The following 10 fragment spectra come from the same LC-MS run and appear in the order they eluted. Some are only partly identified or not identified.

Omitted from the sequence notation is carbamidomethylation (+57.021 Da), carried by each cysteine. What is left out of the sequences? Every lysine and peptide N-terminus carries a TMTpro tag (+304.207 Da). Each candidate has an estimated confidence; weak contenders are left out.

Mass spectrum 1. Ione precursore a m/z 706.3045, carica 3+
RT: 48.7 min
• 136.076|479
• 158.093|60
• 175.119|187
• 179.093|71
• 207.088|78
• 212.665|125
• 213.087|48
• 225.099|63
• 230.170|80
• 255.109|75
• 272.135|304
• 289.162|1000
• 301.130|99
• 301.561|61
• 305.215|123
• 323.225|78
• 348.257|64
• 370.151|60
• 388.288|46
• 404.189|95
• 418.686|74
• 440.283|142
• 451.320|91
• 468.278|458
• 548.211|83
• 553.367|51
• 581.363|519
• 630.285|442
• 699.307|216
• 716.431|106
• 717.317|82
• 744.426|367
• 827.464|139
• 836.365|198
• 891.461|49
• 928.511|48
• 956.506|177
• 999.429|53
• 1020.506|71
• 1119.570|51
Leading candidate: YLYM[Oxidation]EYHS[Phospho]PEDNR
Probability correct: 99%
Bonds covered: 9 of 12
Fragment assignments: y(1) +R at 175.119 | y(2) +N at 289.162 | y(3) +D at 404.189 | y(5) +PE at 630.285 | b(1) +Y at 468.278 | b(2) +L at 581.363 | b(3) +Y at 744.426 | b(4) +M[Oxidation] at 891.461 | b(5) +E at 1020.506 | y(1)-17 at 158.093 | y(2)-17 at 272.135 | y(6)-98 at 699.307 | y(7)-98 at 836.365 | y(7)-98^2 at 418.686 | y(8)-98 at 999.429 | b(4)-64 at 827.464 | b(5)-64 at 956.506 | b(6)-64 at 1119.570 | a(1) at 440.283 | a(2) at 553.367 | a(3) at 716.431 | int YH at 301.130 | Y immonium at 136.076 | tag ion at 305.215

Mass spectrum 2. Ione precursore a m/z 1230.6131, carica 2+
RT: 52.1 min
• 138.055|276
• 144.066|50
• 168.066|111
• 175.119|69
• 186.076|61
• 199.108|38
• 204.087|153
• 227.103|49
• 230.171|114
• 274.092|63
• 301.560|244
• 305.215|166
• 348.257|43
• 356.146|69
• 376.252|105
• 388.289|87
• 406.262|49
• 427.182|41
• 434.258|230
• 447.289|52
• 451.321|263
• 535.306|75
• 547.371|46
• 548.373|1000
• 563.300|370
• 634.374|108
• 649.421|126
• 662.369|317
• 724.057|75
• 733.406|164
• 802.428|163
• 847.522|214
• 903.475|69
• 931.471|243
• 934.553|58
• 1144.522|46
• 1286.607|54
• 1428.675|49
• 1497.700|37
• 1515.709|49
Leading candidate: EEVAS[Phospho]EPEEAASPTTPK
Probability correct: 99%
Bonds covered: 9 of 16
Fragment assignments: y(1) +K at 451.321 | y(2) +P at 548.373 | y(3) +T at 649.421 | y(5) +PT at 847.522 | y(6) +S at 934.553 | b(1) +E at 434.258 | b(2) +E at 563.300 | b(3) +V at 662.369 | b(4) +A at 733.406 | b(5)-98 at 802.428 | b(6)-98 at 931.471 | b(9)-98 at 1286.607 | b(11)-98 at 1428.675 | b(12)-98 at 1515.709 | a(1) at 406.262 | a(2) at 535.306 | a(3) at 634.374 | int PT at 199.108 | int EP at 227.103 | int EPE at 356.146 | int PEEA at 427.182 | tag ion at 305.215

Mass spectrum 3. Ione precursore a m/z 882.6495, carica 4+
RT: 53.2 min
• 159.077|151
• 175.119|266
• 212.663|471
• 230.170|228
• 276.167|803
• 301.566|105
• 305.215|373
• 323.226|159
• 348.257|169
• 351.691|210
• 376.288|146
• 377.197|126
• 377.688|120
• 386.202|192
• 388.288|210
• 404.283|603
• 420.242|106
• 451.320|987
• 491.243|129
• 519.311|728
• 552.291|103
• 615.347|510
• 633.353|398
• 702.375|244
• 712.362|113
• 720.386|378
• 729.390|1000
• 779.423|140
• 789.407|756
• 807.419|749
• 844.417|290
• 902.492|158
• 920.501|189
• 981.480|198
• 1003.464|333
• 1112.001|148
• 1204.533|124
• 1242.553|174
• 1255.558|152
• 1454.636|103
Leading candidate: VDNSSLTGESEPQTRS[Phospho]PDCTHDNPLETR picked at isotope +1
Probability correct: 90%
Bonds covered: 14 of 27
Fragment assignments: y(1) +R at 175.119 | y(2) +T at 276.167 | y(5) +PLE at 615.347 | y(6) +N at 729.390 | y(7) +D at 844.417 | y(8) +H at 981.480 | y(8)^2 at 491.243 | y(10) +CT at 1242.553 | y(12) +PD at 1454.636 | b(1) +V at 404.283 | b(2) +D at 519.311 | b(3) +N at 633.353 | b(4) +S at 720.386 | b(5) +S at 807.419 | b(6) +L at 920.501 | y(6)-17 at 712.362 | y(17)-98^2 at 1003.464 | y(21)-98^2 at 1204.533 | b(4)-18 at 702.375 | b(5)-18 at 789.407 | b(6)-18 at 902.492 | a(1) at 376.288 | a(5) at 779.423 | int TG at 159.077 | tag ion at 305.215

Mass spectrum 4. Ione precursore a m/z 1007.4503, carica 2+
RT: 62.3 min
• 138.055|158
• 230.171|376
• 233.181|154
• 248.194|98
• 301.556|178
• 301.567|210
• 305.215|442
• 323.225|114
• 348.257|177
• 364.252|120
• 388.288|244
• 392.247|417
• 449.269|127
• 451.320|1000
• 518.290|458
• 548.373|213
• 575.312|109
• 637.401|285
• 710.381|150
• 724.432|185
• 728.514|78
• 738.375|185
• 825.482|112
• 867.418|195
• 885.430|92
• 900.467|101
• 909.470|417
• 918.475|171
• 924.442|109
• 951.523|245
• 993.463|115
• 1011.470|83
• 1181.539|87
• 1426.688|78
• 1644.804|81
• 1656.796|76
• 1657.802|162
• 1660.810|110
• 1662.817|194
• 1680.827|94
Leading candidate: SGS[Phospho]GYEGS[Phospho]TSWK
Probability correct: 75%
Runners-up: SGS[Phospho]GYEGST[Phospho]SWK (20%)
The doubt is over which residue is modified.
Fragment assignments, taking the likeliest candidate: y(1) +K at 451.320 | y(2) +W at 637.401 | y(3) +S at 724.432 | y(4) +T at 825.482 | b(1) +S at 392.247 | b(2) +G at 449.269 | y(6)-98 at 951.523 | b(3)-98 at 518.290 | b(4)-98 at 575.312 | b(5)-98 at 738.375 | b(6)-98 at 867.418 | b(7)-98 at 924.442 | a(1) at 364.252 | tag ion at 305.215

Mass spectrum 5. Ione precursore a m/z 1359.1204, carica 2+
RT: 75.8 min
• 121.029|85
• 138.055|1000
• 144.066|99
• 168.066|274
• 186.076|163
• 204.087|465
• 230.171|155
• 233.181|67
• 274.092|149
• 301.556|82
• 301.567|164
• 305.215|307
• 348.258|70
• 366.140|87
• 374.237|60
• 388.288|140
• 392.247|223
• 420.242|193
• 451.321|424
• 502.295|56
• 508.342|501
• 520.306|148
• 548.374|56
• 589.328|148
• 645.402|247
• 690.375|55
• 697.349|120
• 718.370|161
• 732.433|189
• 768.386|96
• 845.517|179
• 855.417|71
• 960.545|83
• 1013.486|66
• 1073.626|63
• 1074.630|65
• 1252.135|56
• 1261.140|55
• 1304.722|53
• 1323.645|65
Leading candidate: DYNASASTIS[Phospho]PPSSMEEDK
Probability correct: 65%
Runners-up: DYNASAST[Phospho]ISPPSSMEEDK (25%)
The doubt is over which residue is modified.
Fragment assignments, taking the likeliest candidate: y(1) +K at 451.321 | y(9) at 1323.645 | b(1) +D at 420.242 | b(3) +YN at 697.349 | b(4) +A at 768.386 | b(5) +S at 855.417 | b(7) +AS at 1013.486 | a(1) at 392.247 | tag ion at 305.215

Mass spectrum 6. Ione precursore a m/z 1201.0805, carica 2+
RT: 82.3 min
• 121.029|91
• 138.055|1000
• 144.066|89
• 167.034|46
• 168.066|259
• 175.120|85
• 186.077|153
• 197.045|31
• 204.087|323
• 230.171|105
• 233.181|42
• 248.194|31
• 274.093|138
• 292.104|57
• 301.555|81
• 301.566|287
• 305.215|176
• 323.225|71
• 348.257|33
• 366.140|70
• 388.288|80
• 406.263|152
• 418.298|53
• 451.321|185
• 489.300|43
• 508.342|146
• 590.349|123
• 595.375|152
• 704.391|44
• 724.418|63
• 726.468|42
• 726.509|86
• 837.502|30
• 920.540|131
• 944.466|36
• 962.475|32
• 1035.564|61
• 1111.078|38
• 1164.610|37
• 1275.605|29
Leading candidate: TT[Phospho]TNEELEDM[Oxidation]LESGK
Probability correct: 55%
Runners-up: TTT[Phospho]NEELEDM[Oxidation]LESGK (35%)
The doubt is over which residue is modified.
Fragment assignments, taking the likeliest candidate: y(1) +K at 451.321 | y(2) +G at 508.342 | y(3) +S at 595.375 | y(4) +E at 724.418 | y(5) +L at 837.502 | b(1) +T at 406.263 | y(6)-64 at 920.540 | y(7)-64 at 1035.564 | y(8)-64 at 1164.610 | b(2)-98 at 489.300 | b(3)-98 at 590.349 | b(4)-98 at 704.391 | b(6)-98 at 962.475 | tag ion at 305.215

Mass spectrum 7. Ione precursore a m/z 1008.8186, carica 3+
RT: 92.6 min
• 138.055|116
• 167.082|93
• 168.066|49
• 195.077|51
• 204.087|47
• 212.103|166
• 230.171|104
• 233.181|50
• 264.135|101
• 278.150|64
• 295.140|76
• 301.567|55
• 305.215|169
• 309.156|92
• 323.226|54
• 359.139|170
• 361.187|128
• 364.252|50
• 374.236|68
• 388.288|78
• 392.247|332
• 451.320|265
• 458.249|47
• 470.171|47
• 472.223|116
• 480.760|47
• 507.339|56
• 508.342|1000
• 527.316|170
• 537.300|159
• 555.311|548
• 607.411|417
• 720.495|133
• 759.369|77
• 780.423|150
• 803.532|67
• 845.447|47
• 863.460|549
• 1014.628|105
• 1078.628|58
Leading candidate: SYPQT[Phospho]PPPS[Phospho]PSVDEPNM[Oxidation]LVGK
Probability correct: 70%
Runners-up: SYPQT[Phospho]PPPSPS[Phospho]VDEPNM[Oxidation]LVGK (15%)
The doubt is over which residue is modified.
Fragment assignments, taking the likeliest candidate: y(1) +K at 451.320 | y(2) +G at 508.342 | y(3) +V at 607.411 | y(4) +L at 720.495 | y(7) +PNM[Oxidation] at 1078.628 | b(1) +S at 392.247 | b(2) +Y at 555.311 | b(4) +PQ at 780.423 | y(5)-64 at 803.532 | y(7)-64 at 1014.628 | b(2)-18 at 537.300 | b(5)-98 at 863.460 | a(1) at 364.252 | a(2) at 527.316 | int PN at 212.103 | int PNM[Oxidation] at 359.139 | int PNM[Oxidation]L at 472.223 | tag ion at 305.215

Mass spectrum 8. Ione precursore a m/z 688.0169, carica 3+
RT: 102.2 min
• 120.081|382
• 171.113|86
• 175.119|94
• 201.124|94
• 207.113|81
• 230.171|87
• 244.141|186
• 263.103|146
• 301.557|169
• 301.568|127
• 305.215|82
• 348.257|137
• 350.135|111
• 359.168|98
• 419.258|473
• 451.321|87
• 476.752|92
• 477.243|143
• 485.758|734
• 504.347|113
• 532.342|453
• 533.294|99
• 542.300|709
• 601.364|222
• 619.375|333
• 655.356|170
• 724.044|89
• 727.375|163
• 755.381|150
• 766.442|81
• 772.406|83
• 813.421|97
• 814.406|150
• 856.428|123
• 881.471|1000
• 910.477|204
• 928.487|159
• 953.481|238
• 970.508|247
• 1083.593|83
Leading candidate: NLSFDIPTGSLRDS[Phospho]R
Probability correct: 98%
Bonds covered: 6 of 14
Fragment assignments: y(1) +R at 175.119 | b(1) +N at 419.258 | b(2) +L at 532.342 | b(3) +S at 619.375 | b(4) +F at 766.442 | b(5) +D at 881.471 | y(2)-98 at 244.141 | y(3)-98 at 359.168 | y(7)-98 at 772.406 | y(9)-98 at 970.508 | y(9)-98^2 at 485.758 | y(10)-98 at 1083.593 | y(10)-98^2 at 542.300 | b(3)-18 at 601.364 | a(2) at 504.347 | precursor-98^3 at 655.356 | int LS at 201.124 | int FD at 263.103 | int SFD at 350.135 | F immonium at 120.081 | tag ion at 305.215

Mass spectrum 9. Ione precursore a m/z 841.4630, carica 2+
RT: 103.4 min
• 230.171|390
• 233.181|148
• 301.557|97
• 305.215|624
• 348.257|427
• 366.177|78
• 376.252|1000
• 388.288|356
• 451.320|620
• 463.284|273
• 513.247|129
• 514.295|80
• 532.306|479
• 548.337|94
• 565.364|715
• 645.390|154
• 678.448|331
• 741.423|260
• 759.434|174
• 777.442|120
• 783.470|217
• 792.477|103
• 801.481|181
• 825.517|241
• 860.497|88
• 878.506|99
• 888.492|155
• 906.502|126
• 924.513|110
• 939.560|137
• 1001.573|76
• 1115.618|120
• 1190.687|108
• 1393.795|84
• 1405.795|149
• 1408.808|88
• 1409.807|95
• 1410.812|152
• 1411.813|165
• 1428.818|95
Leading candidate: ASS[Phospho]LNFLNK
Probability correct: 99%
Bonds covered: 7 of 8
Fragment assignments: y(1) +K at 451.320 | y(2) +N at 565.364 | y(3) +L at 678.448 | y(4) +F at 825.517 | y(5) +N at 939.560 | b(1) +A at 376.252 | b(2) +S at 463.284 | y(2)-17 at 548.337 | b(3)-98 at 532.306 | b(4)-98 at 645.390 | b(5)-98 at 759.434 | b(6)-98 at 906.502 | a(1) at 348.257 | precursor-98^2 at 792.477 | tag ion at 305.215

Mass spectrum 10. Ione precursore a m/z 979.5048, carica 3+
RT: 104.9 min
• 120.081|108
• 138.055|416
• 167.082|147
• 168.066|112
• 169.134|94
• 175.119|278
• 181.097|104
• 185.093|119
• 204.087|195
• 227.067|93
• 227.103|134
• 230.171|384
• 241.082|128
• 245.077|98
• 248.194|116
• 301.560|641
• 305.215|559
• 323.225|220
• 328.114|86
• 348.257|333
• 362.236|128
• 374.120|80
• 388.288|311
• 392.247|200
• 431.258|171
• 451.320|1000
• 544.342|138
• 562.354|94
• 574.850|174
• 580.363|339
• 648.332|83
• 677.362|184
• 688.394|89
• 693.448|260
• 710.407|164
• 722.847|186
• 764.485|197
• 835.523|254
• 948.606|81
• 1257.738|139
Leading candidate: GS[Phospho]LGKDTTS[Phospho]PM[Oxidation]ELAALEK
Probability correct: 75%
Runners-up: GS[Phospho]LGKDTT[Phospho]SPM[Oxidation]ELAALEK (10%); GS[Phospho]LGKDT[Phospho]TSPM[Oxidation]ELAALEK (10%)
The doubt is over which residue is modified.
Fragment assignments, taking the likeliest candidate: y(1) +K at 451.320 | y(2) +E at 580.363 | y(3) +L at 693.448 | y(4) +A at 764.485 | y(5) +A at 835.523 | y(6) +L at 948.606 | b(1) +G at 362.236 | y(2)-18 at 562.354 | y(9)-64 at 1257.738 | b(2)-98 at 431.258 | b(3)-98 at 544.342 | b(6)-98^2 at 574.850 | tag ion at 305.215

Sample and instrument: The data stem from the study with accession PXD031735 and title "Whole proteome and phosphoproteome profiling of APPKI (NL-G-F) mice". organism=Mus musculus. Sample details: material: brain. Digestion of the proteins employed trypsin. Mass spectrometer Q Exactive HF, fragmentation HCD.